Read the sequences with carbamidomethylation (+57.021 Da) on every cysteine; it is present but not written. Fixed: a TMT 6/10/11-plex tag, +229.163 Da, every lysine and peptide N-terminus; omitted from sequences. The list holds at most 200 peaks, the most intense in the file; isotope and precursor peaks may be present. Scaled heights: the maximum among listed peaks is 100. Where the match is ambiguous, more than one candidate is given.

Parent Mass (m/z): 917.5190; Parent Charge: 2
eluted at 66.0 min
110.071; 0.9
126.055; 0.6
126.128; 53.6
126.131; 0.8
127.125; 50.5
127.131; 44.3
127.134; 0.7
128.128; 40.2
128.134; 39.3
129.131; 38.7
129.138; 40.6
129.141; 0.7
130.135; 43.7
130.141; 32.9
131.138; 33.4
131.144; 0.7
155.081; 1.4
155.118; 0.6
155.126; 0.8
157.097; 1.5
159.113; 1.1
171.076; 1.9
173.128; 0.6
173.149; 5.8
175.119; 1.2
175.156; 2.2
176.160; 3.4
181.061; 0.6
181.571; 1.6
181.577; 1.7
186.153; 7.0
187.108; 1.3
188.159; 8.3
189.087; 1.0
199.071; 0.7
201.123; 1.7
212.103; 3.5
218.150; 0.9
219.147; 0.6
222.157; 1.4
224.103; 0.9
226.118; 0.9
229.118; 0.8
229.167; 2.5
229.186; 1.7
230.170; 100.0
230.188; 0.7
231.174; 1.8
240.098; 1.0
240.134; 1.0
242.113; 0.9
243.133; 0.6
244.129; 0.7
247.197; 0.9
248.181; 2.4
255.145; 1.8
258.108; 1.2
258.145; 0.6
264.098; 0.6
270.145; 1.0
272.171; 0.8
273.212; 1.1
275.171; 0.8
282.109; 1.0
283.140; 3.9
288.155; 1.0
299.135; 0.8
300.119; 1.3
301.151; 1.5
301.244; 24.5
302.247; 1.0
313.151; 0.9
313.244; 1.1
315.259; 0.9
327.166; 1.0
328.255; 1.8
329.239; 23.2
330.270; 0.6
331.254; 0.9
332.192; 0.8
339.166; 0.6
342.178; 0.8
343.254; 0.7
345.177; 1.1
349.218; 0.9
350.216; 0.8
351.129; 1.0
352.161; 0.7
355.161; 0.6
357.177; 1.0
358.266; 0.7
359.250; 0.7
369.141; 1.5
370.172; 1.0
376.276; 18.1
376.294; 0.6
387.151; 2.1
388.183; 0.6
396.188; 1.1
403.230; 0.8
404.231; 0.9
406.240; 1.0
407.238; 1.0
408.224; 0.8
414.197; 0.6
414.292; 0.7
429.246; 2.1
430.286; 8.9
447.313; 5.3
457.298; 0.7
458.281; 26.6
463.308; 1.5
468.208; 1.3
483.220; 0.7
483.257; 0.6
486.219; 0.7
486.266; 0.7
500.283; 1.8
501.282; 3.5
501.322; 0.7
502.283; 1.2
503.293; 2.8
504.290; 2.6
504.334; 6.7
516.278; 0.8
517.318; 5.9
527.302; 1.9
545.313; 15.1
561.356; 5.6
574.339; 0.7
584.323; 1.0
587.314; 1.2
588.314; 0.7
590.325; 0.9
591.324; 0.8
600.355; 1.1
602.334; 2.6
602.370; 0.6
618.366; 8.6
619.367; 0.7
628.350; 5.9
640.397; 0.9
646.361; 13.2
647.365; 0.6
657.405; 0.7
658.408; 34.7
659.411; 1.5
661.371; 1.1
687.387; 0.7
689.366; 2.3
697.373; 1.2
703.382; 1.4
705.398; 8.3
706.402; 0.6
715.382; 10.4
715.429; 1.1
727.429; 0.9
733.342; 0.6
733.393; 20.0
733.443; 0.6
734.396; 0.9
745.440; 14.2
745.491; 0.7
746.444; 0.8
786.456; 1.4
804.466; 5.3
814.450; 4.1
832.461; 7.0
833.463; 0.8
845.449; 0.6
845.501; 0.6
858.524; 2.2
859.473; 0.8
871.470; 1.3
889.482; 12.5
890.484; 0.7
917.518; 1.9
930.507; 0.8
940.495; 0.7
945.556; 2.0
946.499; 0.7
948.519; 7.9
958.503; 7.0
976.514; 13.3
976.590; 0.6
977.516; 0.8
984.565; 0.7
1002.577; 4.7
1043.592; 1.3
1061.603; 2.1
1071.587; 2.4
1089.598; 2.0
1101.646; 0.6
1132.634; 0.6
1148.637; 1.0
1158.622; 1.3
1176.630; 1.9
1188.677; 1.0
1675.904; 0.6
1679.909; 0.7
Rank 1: VESTSVGSISPGGAK
Reliability: 99%
Other contenders: -
Modifications: only the fixed ones
Chemical formula: C73[13C]8H138N18[15N]2O27
Mass error: -0.8 ppm
Cleavages seen: 14 of 14
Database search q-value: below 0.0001
Protein's organism: Mus musculus
Order not fixed by the main ion series: none
Annotation: reporter ion at 126.128; reporter ion at 126.131; reporter ion at 127.125; reporter ion at 127.131; reporter ion at 127.134; reporter ion at 128.128; reporter ion at 128.134; reporter ion at 129.131; reporter ion at 129.138; reporter ion at 129.141; reporter ion at 130.135; reporter ion at 130.141; reporter ion at 131.138; reporter ion at 131.144; int(PG) at 155.081; int(VG) at 157.097; int(SV-CO) at 159.113; int(ST-H2O) at 171.076; int(SI-CO) at 173.128; int(SV) at 187.108; int(ST) at 189.087; int(SI) at 201.123; int(PGG) at 212.103; int(SPG-H2O) at 224.103; int(SVG-H2O) at 226.118; tag ion at 230.170; tag ion+i at 231.174; int(GSI-H2O) at 240.134; int(SPG) at 242.113; int(SVG) at 244.129; int(GSI) at 258.145; int(TSV-H2O) at 270.145; int(PGGA) at 283.140; int(TSV) at 288.155; int(SPGG) at 299.135; a1 at 301.244; a1+i at 302.247; b1 at 329.239; int(TSVG) at 345.177; y1-H2O at 358.266; y1-NH3 at 359.250; y1 at 376.276; a2 at 430.286; y2 at 447.313; b2 at 458.281; y3 at 504.334; a3 at 517.318; b3-H2O at 527.302; b3 at 545.313; y4 at 561.356; a4 at 618.366; a4+i at 619.367; b4-H2O at 628.350; b4 at 646.361; b4+i at 647.365; y5 at 658.408; y5+i at 659.411; a5 at 705.398; a5+i at 706.402; b5-H2O at 715.382; y6-H2O at 727.429; b5 at 733.393; b5+i at 734.396; y6 at 745.440; y6+i at 746.444; a6 at 804.466; b6-H2O at 814.450; b6 at 832.461; b6+i at 833.463; y7 at 858.524; b7-H2O at 871.470; b7 at 889.482; b7+i at 890.484; precursor²⁺ at 917.518; y8 at 945.556; a8 at 948.519; b8-H2O at 958.503; b8 at 976.514; b8+i at 977.516; y9-H2O at 984.565; y9 at 1002.577; a9 at 1061.603; b9-H2O at 1071.587; b9 at 1089.598; y10 at 1101.646; a10 at 1148.637; b10-H2O at 1158.622; b10 at 1176.630; y11 at 1188.677

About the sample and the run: The sample was sourced from Mus musculus. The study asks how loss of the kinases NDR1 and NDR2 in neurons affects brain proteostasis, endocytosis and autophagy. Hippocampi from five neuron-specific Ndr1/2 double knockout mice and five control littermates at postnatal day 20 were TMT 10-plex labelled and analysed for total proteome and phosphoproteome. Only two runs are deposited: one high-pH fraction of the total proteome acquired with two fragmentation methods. The sample: strain: C57BL/6J background; material: hippocampus; time: postnatal day 20; extract: total proteome (phospho-enrichment flow-through), high-pH reversed-phase fraction; tmt mix: 5 control and 5 Ndr1/2 double knockout hippocampi; fraction: high-pH fraction 4. The proteins were cleaved with trypsin. Peptides were fragmented with HCD and the spectra were recorded on Orbitrap Eclipse.